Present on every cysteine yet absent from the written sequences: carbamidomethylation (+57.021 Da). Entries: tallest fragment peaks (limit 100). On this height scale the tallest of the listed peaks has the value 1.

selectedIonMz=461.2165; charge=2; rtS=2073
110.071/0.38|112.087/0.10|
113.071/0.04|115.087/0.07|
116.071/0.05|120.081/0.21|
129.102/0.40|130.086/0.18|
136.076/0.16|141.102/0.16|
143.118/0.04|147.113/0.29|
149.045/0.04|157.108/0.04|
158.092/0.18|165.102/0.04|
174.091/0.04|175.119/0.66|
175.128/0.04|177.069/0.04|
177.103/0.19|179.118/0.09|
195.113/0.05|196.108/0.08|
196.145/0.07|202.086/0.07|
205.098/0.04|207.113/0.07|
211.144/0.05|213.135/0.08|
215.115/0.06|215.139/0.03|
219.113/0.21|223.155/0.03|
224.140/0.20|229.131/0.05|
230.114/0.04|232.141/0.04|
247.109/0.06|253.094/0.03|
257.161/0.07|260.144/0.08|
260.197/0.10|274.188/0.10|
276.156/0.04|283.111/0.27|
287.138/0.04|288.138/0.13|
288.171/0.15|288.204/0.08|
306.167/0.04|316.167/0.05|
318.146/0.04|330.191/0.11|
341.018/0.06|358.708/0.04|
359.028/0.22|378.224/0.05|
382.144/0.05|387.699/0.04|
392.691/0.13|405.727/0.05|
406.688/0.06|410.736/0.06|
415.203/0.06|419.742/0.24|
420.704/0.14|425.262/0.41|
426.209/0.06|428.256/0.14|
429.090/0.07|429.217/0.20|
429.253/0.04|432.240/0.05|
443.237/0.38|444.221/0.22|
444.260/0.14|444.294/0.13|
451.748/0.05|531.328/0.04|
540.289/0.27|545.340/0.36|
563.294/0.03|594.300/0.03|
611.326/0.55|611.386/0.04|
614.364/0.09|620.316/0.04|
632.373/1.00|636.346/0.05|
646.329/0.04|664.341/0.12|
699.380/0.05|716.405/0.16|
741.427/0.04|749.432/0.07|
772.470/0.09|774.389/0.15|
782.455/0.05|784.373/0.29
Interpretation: M(+15.99)YADHLR (0.99)
Mods: oxidation on M1
Chemical formula: C39H60N12O12S
Mass error: +1.1 ppm
Explained intensity: 29%
Bonds covered: 6 of 6
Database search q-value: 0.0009
Species: Dehalobacter restrictus
Residues whose order the peaks leave open: none
Ion assignments: 175.12: y1, 611.33: y5, 425.26: y3, 110.07: Imm-H, 283.11: a2, 540.29: y4, 429.22: parent-CH4SO(2+), 158.09: y1-NH3, 136.08: Imm-Y, 774.39: y6, 112.09: Imm-R-NH3, 288.20: y2, 247.11: b2-CH4SO, 382.14: b3, 387.70: y6(2+), 157.11: y1-H2O, 318.15: b3-CH4SO, 306.17: y5(2+), 594.30: y5-NH3

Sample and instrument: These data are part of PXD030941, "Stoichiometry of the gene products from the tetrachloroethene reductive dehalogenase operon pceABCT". The sample analysed here came from Dehalobacter restrictus. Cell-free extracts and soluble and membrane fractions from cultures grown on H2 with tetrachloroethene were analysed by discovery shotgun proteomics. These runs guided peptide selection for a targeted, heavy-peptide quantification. The sample was digested using trypsin. MS instrument: Orbitrap Exploris 480 | fragmentation: HCD.